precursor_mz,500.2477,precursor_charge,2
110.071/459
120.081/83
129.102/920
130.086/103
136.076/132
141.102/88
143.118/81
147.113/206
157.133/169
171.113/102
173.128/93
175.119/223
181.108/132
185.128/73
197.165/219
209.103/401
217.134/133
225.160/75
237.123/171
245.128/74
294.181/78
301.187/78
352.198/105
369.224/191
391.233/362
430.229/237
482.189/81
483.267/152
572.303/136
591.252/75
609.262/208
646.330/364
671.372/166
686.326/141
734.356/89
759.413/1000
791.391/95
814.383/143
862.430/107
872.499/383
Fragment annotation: y1 at 147.113, y2 at 294.181, y3 at 391.233, y7 at 791.391, y8 at 862.430, b2 at 209.103, b6 at 609.262, y1-H2O at 129.102, y1-NH3 at 130.086, b6-H2O at 591.252, a2 at 181.108, H immonium at 110.071, F immonium at 120.081
Leading candidate: HASPTDPFK, 0.99
PTMs: none
Chemical formula: C45H66N12O14
Monoisotopic mass: 998.4821 Da
Share of listed intensity explained: 40%
Backbone bonds with an ion: 5 of 8
From protein: Nuclear pore protein (A0A0F7SFQ0)
Residues: 466-474
Measured neutral mass: 998.481 Da
Probably co-isolated: KILYNPPR, 2+, precursor 500.80. Ions: y1 at 175.119, y3 at 369.224, y4 at 483.267, y5 at 646.330, y6 at 759.413, y7 at 872.499

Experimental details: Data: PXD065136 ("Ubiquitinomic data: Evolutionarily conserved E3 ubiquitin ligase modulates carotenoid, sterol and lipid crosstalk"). Sample origin: Phaffia rhodozyma. The sample: strain: CBS 6938; material: cells; time: 12 h culture; extract: K-ε-GG ubiquitin remnant peptide enrichment. Digestion of the proteins employed trypsin. Fragment spectra were generated by HCD and measured on Q Exactive HF-X.